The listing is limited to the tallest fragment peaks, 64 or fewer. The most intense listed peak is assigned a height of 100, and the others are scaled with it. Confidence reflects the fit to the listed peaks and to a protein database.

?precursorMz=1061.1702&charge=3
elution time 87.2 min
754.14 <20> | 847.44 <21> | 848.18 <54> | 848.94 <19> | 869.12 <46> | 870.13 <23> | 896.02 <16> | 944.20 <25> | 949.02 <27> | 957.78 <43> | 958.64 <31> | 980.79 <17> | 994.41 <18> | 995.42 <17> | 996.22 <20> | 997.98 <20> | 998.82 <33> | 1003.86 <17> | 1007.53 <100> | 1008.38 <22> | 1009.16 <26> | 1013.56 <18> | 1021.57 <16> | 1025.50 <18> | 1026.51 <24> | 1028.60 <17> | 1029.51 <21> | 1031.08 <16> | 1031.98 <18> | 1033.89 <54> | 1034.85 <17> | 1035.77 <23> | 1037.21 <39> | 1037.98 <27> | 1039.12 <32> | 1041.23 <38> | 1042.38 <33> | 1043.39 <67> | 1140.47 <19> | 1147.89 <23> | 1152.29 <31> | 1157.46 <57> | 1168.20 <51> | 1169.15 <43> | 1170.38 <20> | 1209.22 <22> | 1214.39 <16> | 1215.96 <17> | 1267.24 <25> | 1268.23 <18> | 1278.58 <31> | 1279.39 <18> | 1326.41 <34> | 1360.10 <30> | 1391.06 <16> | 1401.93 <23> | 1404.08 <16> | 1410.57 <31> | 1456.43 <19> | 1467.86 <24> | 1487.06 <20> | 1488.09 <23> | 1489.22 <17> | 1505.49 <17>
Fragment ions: 754.14 is y6+ | 848.18 is y14++ | 869.12 is y7+ | 870.13 is y7+ 13C | 957.78 is b17++ | 1007.53 is b18++ | 1147.89 is b20-H2O++ | 1152.29 is y19++ | 1157.46 is b20++ | 1168.20 is y9+ | 1169.15 is y9+ 13C | 1209.22 is y20++ | 1214.39 is b21++ | 1267.24 is y10+ | 1268.23 is y10+ 13C | 1278.58 is b22++ | 1326.41 is y22++ | 1360.10 is b23++ | 1410.57 is b24++
Possible sequences: {"TAVMQSFIEDHIDPSGWVLWDQYTNTK": 0.99}
Mods: none | Chemical formula: C144H209N35O45S | Theoretical neutral mass: 3180.4863 Da | Error: +0.8 ppm | Intensity explained: 40% | Bonds covered: 11 of 26 | Precursor neutral mass: 3180.489 Da | Order not shown by the fragments: T1-Q5, S6-F7, E9-D13, P14-W17, L19-W20, N25-K27

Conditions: Proteolytic enzyme: trypsin. Precursors were fragmented using CID. Fragments were measured at unit resolution, so match them within 0.5 m/z.